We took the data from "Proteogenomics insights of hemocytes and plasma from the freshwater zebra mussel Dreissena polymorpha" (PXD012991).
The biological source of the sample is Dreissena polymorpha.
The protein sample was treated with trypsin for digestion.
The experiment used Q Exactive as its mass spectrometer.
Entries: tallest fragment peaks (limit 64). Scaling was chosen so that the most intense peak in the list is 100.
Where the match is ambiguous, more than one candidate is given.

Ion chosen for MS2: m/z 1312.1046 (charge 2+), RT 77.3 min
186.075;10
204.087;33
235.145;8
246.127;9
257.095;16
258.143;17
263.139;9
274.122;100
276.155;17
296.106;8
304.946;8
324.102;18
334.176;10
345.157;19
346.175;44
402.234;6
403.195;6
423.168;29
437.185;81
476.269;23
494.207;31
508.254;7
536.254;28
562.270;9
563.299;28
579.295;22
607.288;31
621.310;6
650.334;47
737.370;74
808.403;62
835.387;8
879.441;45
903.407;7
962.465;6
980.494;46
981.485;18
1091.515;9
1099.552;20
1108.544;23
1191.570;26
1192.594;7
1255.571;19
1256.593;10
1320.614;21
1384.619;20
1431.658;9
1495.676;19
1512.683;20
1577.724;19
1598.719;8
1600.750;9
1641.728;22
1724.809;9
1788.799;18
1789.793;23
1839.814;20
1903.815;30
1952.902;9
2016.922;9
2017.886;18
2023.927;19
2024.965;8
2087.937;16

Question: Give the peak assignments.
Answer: {"276.16": "y2", "476.27": "y4", "563.30": "y5", "650.33": "y6", "737.37": "y7", "808.40": "y8", "879.44": "y9", "980.49": "y10", "1108.54": "y11", "1255.57": "y12", "1384.62": "y13", "1512.68": "y14", "1641.73": "y15", "1788.80": "y16", "1903.82": "y17", "2016.92": "y18", "2087.94": "y19", "274.12": "b2", "437.19": "b3", "536.25": "b4", "607.29": "b5", "258.14": "y2-H2O", "962.47": "y10-H2O", "1091.52": "y11-NH3", "1577.72": "y15-CH4SO", "1839.81": "y17-CH4SO", "1952.90": "y18-CH4SO", "246.13": "a2", "508.25": "a4", "579.30": "a5", "235.15": "int. YV-CO", "263.14": "int. YV", "296.11": "int. C[Carbamidomethyl]Y-CO", "324.10": "int. C[Carbamidomethyl]Y", "334.18": "int. YVA", "423.17": "int. C[Carbamidomethyl]YV", "494.21": "int. C[Carbamidomethyl]YVA", "1789.79": "y16 isotope"}

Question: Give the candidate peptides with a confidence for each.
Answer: LC[Carbamidomethyl]YVALDFEQEM[Oxidation]QTAASSSSLEK (very high, 99%)

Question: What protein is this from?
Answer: Uncharacterized protein (DPMN_090898, A0A9D4L125), residues 229 to 251; number of other genes with the same peptide: 2.

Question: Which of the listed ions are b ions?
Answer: b2, b3, b4 and b5.

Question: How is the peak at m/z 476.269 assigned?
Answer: Ion y4 is the peak at m/z 476.269: the last 4 residues (SLEK), charge 1+.